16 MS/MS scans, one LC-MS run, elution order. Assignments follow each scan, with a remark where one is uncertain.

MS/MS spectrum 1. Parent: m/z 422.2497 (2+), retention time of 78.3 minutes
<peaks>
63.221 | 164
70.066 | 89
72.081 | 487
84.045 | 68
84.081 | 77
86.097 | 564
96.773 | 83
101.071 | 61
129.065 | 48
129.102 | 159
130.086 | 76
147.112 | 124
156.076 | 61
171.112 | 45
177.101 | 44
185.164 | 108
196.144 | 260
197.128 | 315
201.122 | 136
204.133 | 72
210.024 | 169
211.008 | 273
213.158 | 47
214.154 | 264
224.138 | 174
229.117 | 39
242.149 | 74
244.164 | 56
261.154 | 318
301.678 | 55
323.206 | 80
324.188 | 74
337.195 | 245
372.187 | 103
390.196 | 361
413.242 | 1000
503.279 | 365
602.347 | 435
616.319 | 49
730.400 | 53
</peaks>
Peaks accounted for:
- immonium E-H2O, 84.045
- immonium K-NH3, 84.081
- immonium L/I, 86.097
- y(1)-H2O, 129.102
- y(1)-NH3, 130.086
- y(1), 147.112
- b(1), 171.112
- y(2), 261.154
- y(6)²⁺, 337.195
Call: [+57.0215]-LELGLNK
Est. probability: 0.40

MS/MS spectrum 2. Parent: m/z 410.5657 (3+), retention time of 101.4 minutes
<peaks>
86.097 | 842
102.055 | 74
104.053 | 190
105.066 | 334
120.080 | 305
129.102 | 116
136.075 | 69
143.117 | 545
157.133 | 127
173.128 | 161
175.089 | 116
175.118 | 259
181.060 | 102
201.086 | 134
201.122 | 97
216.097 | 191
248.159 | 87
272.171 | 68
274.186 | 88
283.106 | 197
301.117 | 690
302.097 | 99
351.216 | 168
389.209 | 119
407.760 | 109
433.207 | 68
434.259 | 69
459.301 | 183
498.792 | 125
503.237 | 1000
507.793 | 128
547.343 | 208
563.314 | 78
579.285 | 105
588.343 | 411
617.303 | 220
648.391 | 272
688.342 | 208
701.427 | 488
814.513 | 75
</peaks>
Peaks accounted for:
- immonium L/I, 86.097
- immonium E, 102.055
- y(1), 175.118
- b(2), 216.097
- y(2), 274.186
- y(5)²⁺, 351.216
- y(6)²⁺, 407.760
- y(3), 459.301
- y(8)-H2O²⁺, 498.792
- y(8)²⁺, 507.793
- y(9)-NH3²⁺, 563.314
- y(4), 588.343
- y(5), 701.427
- y(6), 814.513
Call: SQEAILEK[+57.0215]VR
Est. probability: 0.90
Theoretical neutral mass: 1228.6776 Da; Mass error: -1.9 ppm

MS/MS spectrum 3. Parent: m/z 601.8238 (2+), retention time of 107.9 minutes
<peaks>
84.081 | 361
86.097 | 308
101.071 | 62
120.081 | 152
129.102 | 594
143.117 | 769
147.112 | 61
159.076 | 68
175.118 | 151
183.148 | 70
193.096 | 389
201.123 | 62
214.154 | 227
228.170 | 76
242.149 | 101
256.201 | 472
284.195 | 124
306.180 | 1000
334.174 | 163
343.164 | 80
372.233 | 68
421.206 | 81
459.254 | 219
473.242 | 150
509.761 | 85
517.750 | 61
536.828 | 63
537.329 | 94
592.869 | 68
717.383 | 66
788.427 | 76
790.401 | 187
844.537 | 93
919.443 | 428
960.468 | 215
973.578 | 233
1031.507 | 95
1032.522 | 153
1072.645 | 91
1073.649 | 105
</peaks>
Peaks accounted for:
- immonium L/I, 86.097
- immonium Q, 101.071
- a(1), 143.117
- y(1), 175.118
- a(2), 256.201
- b(2), 284.195
- y(7), 790.401
- y(8), 919.443
- y(9), 1032.522
Call: [+57.0215]-LLEGTSQLER
Est. probability: 0.40

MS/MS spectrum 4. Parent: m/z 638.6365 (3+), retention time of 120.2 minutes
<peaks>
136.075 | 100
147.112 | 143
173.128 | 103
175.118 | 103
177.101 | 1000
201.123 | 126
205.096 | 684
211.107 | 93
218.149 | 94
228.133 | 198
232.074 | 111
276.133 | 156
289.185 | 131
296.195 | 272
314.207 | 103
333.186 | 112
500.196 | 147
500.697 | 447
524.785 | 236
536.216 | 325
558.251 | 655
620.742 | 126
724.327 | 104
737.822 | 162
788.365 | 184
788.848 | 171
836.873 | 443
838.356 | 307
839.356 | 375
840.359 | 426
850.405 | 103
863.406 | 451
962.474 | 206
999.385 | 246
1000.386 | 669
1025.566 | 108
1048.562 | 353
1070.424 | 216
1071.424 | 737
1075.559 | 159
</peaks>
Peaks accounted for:
- immonium Y, 136.075
- y(1), 175.118
- y(3), 333.186
- y(13)³⁺, 558.251
- y(11)²⁺, 737.822
- y(13)²⁺, 836.873
- y(7)-NH3, 850.405
Call: AGIPTEEYE[+57.0215]QYKDGTR
Est. probability: 0.10
Lower-ranked matches: AGIPTEE[+57.0215]YEQYKDGTR (0.10); AGIPTE[+57.0215]EYEQYKDGTR (0.10); AGIPTEEYEQYK[+57.0215]DGTR (0.05)
These differ only in where the modification sits.

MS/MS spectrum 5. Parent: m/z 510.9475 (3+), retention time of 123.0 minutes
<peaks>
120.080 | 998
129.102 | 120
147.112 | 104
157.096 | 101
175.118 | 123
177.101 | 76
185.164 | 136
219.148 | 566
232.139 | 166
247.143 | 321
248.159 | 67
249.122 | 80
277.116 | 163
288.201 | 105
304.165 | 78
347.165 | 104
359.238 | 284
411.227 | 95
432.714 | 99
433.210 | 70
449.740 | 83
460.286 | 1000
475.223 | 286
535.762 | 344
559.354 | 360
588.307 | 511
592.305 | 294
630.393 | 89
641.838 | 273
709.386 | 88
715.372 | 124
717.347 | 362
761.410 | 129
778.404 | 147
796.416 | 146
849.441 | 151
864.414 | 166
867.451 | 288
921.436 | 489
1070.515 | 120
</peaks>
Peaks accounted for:
- immonium F, 120.080
- y(1)-H2O, 129.102
- y(1), 147.112
- a(2), 219.148
- b(2), 247.143
- y(2), 248.159
- b(9)-NH3²⁺, 433.210
- y(9)²⁺, 449.740
- y(11)²⁺, 535.762
- y(12)²⁺, 592.305
- y(13)²⁺, 641.838
- y(14)²⁺, 715.372
- y(8), 761.410
- y(11), 1070.515
Call: VFVIN[+0.9840]GHGGNIATTK with an M+2 precursor
Est. probability: 0.75

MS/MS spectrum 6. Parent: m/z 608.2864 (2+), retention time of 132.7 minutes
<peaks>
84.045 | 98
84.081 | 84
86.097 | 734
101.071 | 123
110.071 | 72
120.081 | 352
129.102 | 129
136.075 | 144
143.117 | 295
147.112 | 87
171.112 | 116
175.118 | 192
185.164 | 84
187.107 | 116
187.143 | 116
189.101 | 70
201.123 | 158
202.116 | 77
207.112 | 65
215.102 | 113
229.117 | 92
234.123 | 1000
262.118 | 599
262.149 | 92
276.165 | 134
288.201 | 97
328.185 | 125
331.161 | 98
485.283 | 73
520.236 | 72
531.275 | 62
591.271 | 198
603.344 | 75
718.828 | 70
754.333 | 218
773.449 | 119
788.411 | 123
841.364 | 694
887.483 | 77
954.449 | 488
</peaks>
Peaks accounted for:
- immonium E-H2O, 84.045
- immonium L/I, 86.097
- immonium F, 120.081
- immonium Y, 136.075
- y(1), 175.118
- internal-IS, 201.123
- a(2), 234.123
- b(2), 262.118
- y(2), 262.149
- y(4), 520.236
- y(5), 591.271
- y(6), 754.333
- y(7), 841.364
- y(8), 954.449
Call: [+57.0215]-GFISYAEESR
Est. probability: 0.65

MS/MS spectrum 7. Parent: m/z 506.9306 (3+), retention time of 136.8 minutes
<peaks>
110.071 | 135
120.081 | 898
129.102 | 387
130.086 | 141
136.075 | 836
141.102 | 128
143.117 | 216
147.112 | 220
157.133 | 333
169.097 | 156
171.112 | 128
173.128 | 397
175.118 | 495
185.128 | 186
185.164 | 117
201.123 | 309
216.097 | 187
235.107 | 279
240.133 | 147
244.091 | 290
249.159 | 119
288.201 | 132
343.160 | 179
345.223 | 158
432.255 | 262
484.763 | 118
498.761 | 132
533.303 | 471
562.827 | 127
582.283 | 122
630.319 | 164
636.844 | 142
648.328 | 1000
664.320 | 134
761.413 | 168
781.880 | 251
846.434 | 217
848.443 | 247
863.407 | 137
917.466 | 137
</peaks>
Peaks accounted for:
- y(1), 175.118
- a(2), 216.097
- b(2), 244.091
- y(2), 288.201
- b(3), 343.160
- y(3), 345.223
- y(4), 432.255
- y(5), 533.303
- b(6)-H2O, 582.283
- y(6)-H2O, 630.319
- y(6), 648.328
- y(7), 761.413
- y(8), 848.443
Call: NEVGTVASIDTSGIR
Est. probability: 0.99
Theoretical neutral mass: 1517.7686 Da; Mass error: +0.9 ppm

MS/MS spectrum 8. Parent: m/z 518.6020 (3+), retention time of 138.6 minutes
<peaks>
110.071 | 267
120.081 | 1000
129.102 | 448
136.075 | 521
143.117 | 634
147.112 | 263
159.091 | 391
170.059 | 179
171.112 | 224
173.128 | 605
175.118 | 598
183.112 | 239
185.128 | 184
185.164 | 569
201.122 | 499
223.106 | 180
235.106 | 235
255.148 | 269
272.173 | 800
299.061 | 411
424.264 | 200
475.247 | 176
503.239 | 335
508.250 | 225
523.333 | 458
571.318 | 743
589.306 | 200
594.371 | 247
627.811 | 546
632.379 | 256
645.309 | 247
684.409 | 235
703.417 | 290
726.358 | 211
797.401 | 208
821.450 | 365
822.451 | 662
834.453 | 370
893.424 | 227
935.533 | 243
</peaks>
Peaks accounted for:
- immonium H, 110.071
- immonium W, 159.091
- y(1), 175.118
- a(2), 272.173
- y(5), 589.306
- y(12)²⁺, 627.811
- y(6), 726.358
- y(7), 797.401
Call: WITGDIAAHVNSNR
Est. probability: 0.85
Theoretical neutral mass: 1552.7746 Da; Mass error: +6.1 ppm

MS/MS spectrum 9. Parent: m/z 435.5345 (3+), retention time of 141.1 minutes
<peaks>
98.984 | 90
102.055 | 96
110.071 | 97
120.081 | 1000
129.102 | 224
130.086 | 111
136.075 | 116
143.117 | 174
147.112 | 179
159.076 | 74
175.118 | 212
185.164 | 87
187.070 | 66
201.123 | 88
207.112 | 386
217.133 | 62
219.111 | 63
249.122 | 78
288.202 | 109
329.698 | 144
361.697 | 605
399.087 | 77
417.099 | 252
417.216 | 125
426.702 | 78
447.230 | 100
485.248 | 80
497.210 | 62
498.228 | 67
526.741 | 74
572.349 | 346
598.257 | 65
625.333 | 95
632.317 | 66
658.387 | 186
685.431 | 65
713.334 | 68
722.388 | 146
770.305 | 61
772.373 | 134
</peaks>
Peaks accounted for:
- immonium E, 102.055
- immonium H, 110.071
- immonium F, 120.081
- y(1)-H2O, 129.102
- y(1)-NH3, 130.086
- y(1), 147.112
- a(2), 207.112
- y(8)-H2O²⁺, 526.741
- y(5), 713.334
Call: SFEDLGEH[+57.0215]WK
Est. probability: 0.25
Lower-ranked matches: SFEDLGE[+57.0215]HWK (0.10); [+57.0215]-SFEDLGEHWK (0.05)
These differ only in where the modification sits.

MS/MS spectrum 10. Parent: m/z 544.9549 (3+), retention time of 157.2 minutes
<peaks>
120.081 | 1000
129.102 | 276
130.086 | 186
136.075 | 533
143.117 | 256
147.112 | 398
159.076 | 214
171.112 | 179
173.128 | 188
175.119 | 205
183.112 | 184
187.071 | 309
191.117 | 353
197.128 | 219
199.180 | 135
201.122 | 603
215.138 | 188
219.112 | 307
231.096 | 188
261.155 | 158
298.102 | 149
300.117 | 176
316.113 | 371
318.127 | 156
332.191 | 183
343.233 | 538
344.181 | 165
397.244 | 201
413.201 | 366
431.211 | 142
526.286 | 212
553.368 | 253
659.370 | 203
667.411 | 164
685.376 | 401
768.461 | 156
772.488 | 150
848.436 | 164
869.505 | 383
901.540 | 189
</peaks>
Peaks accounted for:
- immonium Y, 136.075
- y(1), 175.119
- y(6), 685.376
- y(7), 848.436
Call: SSKPAELAYGGPLWR with an M+1 precursor
Est. probability: 0.60

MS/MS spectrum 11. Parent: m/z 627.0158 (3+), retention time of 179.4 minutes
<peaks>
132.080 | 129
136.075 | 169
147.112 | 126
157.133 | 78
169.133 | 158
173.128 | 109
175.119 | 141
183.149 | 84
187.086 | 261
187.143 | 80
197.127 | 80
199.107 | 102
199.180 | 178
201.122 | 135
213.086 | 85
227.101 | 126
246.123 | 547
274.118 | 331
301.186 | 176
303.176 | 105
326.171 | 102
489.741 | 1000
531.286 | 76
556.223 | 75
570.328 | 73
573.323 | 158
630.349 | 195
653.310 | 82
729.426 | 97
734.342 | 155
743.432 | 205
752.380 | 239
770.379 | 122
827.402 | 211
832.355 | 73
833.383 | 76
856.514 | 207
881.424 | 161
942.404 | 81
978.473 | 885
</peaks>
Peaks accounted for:
- immonium Y, 136.075
- y(1), 147.112
- y(5), 573.323
- y(7), 743.432
- b(6), 827.402
- y(8), 856.514
Call: [+57.0215]-ILDHYQPVLGLPDTLK
Est. probability: 0.20
Lower-ranked matches: ILDH[+57.0215]YQPVLGLPDTLK (0.10)
These differ only in where the modification sits.

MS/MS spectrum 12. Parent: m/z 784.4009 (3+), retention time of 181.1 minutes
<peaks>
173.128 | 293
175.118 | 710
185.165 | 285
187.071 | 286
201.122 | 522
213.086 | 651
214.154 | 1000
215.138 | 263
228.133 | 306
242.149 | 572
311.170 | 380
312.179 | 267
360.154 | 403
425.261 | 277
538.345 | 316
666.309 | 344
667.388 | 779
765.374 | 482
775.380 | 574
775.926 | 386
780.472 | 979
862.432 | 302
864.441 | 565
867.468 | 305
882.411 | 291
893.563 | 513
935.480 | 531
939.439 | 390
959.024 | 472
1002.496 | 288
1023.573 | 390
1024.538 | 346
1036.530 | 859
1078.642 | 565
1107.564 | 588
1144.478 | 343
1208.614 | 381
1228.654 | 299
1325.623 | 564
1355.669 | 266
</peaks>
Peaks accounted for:
- y(1), 175.118
- b(2), 187.071
- y(2), 312.179
- y(3), 425.261
- y(4), 538.345
- y(5), 667.388
- y(6), 780.472
- y(7), 893.563
- y(16)²⁺, 959.024
- y(9), 1078.642
- b(10), 1144.478
Call: GESC[+57.0215]PDKQELQGQLIEILHR with an M+1 precursor
Est. probability: 0.99
Theoretical neutral mass: 2349.1747 Da

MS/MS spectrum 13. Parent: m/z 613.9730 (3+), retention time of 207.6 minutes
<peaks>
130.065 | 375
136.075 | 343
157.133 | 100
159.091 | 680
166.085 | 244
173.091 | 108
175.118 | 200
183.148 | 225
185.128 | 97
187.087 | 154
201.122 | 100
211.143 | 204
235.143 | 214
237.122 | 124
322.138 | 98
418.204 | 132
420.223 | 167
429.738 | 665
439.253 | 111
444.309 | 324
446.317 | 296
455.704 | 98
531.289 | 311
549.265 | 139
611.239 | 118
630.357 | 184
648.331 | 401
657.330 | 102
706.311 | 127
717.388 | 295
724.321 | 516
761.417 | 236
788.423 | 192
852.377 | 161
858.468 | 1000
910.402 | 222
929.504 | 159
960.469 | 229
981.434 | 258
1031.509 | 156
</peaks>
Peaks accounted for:
- immonium W, 159.091
- internal-PL-CO, 183.148
- internal-PL, 211.143
- y(3), 420.223
- y(7)²⁺, 429.738
- internal-PLVE, 439.253
- b(8)²⁺, 455.704
- y(4), 549.265
- b(6), 611.239
- y(5), 648.331
- b(7)-H2O, 706.311
- b(7), 724.321
- y(6), 761.417
- y(7), 858.468
- b(8), 910.402
- y(8), 929.504
- b(9), 981.434
Call: EGHGTELWAPLVEWSK with an M+1 precursor
Est. probability: 0.99
Theoretical neutral mass: 1837.8999 Da

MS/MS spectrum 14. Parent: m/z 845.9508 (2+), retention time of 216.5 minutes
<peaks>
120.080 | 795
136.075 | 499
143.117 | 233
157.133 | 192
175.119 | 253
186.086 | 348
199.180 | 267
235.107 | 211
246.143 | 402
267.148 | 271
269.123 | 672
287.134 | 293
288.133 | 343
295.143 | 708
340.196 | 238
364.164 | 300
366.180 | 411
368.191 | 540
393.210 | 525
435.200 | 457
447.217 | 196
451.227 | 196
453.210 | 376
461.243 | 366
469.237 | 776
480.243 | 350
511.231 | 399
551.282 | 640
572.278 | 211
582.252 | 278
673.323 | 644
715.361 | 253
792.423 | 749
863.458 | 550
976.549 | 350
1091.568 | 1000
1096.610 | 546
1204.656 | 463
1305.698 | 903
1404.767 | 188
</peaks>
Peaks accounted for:
- immonium F, 120.080
- b(2), 186.086
- b(3)-H2O, 269.123
- b(3), 287.134
- b(4)-H2O, 368.191
- b(5)-H2O, 469.237
- y(4), 551.282
- b(7), 715.361
- y(7), 792.423
- y(8), 863.458
- y(9), 976.549
- y(10), 1091.568
- y(11), 1204.656
- y(12), 1305.698
- y(13), 1404.767
Call: [+57.0215]-AGTVTIDLAGAIQEFK
Est. probability: 0.60

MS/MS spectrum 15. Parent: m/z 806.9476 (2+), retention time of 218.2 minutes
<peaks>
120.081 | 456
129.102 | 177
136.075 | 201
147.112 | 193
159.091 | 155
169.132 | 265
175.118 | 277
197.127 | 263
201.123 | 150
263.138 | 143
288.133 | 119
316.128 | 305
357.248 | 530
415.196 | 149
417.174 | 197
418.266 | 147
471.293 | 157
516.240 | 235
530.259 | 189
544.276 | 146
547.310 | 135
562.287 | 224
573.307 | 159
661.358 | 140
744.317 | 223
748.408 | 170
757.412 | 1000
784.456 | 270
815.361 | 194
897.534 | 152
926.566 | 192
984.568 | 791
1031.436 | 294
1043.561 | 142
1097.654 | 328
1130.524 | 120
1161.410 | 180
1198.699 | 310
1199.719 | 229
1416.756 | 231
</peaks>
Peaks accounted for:
- y(1)-H2O, 129.102
- y(1), 147.112
- immonium W, 159.091
- a(2), 169.132
- b(2), 197.127
- internal-IS, 201.123
- internal-PW[+31.9898]-CO, 288.133
- internal-PW[+31.9898], 316.128
- y(3), 357.248
- b(3), 415.196
- internal-PW[+31.9898]T, 417.174
- y(4), 471.293
- b(4), 516.240
- internal-PW[+31.9898]TI, 530.259
- y(13)-H2O²⁺, 748.408
- y(13)²⁺, 757.412
- y(7), 784.456
- y(8), 897.534
- y(9), 984.568
- y(10), 1097.654
- y(11), 1198.699
- y(12), 1416.756
Call: VPW[+31.9898]TISIEALNPIK
Est. probability: 0.90
Theoretical neutral mass: 1611.8872 Da; Mass error: -4.1 ppm

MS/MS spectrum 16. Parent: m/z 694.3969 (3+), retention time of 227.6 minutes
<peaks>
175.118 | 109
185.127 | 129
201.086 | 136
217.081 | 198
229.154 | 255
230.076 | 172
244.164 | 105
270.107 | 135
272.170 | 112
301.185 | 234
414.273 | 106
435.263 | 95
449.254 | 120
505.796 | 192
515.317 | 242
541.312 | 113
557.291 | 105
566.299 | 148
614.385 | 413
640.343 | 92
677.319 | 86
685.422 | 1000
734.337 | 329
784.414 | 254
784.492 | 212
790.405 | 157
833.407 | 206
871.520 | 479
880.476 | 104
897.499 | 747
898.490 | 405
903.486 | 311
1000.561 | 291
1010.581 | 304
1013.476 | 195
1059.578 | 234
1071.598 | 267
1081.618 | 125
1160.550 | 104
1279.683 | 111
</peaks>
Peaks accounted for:
- b(2), 185.127
- internal-AE, 201.086
- internal-ES, 217.081
- y(2), 244.164
- y(3), 301.185
- y(4), 414.273
- b(8)²⁺, 449.254
- b(9)²⁺, 505.796
- y(5), 515.317
- b(10)²⁺, 541.312
- y(6), 614.385
- b(12)-H2O²⁺, 640.343
- y(7), 685.422
- b(7), 784.414
- y(8), 784.492
- y(9), 871.520
- b(8)-NH3, 880.476
- b(8), 897.499
- y(10), 1000.561
- b(9), 1010.581
- y(11), 1071.598
- b(10), 1081.618
- b(12)-H2O, 1279.683
Call: ALEK[+57.0215]GIDILAESVAVTLGPK
Est. probability: 0.50
Lower-ranked matches: ALE[+57.0215]KGIDILAESVAVTLGPK (0.10); ALEKGID[+57.0215]ILAESVAVTLGPK (0.10)
These differ only in where the modification sits.

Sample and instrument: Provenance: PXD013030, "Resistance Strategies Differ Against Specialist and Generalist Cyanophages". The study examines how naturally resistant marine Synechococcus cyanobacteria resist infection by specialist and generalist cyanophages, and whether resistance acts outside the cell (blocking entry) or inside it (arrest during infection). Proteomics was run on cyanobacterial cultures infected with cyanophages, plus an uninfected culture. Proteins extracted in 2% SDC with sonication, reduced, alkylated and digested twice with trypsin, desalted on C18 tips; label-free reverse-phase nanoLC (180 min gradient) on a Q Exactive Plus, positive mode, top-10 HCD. Experimental condition: organism: Synechococcus; treatment: cyanophage infection. The protein sample was treated with trypsin for digestion. Fragmentation | HCD.